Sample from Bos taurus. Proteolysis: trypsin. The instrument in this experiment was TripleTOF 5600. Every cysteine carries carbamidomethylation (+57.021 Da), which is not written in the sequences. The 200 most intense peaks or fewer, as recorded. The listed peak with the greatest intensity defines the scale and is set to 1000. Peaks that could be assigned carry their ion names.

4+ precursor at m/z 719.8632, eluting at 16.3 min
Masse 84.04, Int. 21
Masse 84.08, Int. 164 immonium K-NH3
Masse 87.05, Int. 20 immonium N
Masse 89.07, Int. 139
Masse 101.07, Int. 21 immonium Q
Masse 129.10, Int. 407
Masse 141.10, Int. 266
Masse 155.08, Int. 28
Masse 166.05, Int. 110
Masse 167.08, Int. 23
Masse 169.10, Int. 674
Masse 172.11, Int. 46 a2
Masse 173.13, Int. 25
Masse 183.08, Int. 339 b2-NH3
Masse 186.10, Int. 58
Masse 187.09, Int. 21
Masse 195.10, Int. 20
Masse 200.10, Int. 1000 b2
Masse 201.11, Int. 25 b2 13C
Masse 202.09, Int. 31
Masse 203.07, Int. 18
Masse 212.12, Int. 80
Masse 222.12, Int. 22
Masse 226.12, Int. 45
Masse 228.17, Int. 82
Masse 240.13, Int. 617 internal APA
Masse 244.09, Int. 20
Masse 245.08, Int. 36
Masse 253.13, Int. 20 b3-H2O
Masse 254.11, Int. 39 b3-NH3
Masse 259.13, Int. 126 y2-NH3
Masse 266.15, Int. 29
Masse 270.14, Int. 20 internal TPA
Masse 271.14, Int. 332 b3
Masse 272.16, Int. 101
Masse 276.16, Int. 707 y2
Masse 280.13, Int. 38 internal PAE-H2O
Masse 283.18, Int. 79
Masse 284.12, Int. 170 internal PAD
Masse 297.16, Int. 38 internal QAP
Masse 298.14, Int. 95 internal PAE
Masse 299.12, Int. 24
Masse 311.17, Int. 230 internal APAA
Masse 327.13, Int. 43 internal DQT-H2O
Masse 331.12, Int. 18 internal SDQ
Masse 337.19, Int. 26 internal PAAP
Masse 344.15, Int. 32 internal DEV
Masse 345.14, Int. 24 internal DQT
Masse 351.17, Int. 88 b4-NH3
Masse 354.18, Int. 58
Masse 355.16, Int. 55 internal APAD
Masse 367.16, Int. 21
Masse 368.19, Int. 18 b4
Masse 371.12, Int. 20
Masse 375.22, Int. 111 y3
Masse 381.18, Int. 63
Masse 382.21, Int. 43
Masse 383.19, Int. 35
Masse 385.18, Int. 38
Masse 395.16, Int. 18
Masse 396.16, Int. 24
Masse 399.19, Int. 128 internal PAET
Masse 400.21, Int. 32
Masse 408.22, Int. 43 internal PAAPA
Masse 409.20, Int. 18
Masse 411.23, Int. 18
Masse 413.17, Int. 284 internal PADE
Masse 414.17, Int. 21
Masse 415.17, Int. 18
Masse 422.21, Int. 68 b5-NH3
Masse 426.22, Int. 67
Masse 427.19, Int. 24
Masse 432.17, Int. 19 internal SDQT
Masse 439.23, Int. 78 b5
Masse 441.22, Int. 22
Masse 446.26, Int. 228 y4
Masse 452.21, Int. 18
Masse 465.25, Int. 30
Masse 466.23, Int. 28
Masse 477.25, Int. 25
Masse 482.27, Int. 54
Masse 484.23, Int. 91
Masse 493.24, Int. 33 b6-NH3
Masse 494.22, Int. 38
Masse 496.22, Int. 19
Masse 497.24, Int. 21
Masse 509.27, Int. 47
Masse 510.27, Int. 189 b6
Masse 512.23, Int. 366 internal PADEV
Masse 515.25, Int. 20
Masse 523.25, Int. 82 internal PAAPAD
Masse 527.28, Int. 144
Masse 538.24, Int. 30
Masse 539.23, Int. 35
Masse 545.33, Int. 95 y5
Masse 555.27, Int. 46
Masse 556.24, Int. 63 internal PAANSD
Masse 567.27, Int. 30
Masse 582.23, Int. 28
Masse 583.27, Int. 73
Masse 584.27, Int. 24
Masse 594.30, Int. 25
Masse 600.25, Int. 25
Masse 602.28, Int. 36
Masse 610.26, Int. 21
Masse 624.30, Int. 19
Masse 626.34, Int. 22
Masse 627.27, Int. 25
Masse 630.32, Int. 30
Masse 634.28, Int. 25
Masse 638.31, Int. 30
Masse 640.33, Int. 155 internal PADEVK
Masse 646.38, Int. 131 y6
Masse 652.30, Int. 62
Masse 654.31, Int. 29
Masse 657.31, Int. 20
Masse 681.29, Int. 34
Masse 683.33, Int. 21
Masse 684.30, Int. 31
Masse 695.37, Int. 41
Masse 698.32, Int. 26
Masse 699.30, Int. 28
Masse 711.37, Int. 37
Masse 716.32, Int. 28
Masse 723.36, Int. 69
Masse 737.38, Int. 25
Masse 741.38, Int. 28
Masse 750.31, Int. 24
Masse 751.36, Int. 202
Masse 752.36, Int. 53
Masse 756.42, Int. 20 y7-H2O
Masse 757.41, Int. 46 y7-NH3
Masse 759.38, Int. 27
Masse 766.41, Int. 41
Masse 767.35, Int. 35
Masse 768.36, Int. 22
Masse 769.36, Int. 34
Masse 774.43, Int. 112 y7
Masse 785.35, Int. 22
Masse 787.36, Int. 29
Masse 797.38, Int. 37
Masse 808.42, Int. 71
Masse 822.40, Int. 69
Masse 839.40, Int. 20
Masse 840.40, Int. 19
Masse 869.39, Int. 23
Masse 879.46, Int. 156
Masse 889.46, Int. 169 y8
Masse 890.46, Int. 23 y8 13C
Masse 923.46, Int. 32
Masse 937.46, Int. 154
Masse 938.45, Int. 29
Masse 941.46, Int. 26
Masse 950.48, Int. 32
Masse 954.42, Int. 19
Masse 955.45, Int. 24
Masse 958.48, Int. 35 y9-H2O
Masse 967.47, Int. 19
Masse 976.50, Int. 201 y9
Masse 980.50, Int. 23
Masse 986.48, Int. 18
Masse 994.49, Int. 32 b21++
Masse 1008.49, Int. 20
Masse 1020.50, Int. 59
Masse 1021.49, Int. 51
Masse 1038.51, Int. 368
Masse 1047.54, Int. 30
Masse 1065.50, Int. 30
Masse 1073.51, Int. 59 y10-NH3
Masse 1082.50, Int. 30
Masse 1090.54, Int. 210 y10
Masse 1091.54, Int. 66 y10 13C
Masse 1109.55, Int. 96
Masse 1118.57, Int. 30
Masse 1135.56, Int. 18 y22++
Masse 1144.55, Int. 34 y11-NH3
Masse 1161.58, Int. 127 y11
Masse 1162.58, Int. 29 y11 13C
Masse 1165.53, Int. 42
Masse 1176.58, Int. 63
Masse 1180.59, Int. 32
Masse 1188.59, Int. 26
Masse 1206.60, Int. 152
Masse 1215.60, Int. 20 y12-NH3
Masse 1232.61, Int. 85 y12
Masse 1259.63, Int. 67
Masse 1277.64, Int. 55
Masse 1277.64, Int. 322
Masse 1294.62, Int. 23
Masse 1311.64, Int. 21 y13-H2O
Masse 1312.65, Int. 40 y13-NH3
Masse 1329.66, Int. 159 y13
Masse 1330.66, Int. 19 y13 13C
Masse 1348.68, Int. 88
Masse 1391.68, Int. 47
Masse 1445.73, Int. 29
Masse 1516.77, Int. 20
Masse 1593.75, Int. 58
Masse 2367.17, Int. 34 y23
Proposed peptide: AQAPAAPADEVKPAETPAANSDQTVAVKE
Est. probability: 99%
Elemental formula: C122H198N34O46 | Precursor mass error: +1.3 ppm | Share of listed intensity explained: 52% | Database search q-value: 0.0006 | Species: Bos taurus | Neutral mass: 2875.424 Da | Order not shown by the fragments: A1-Q2, A8-T16, K28-E29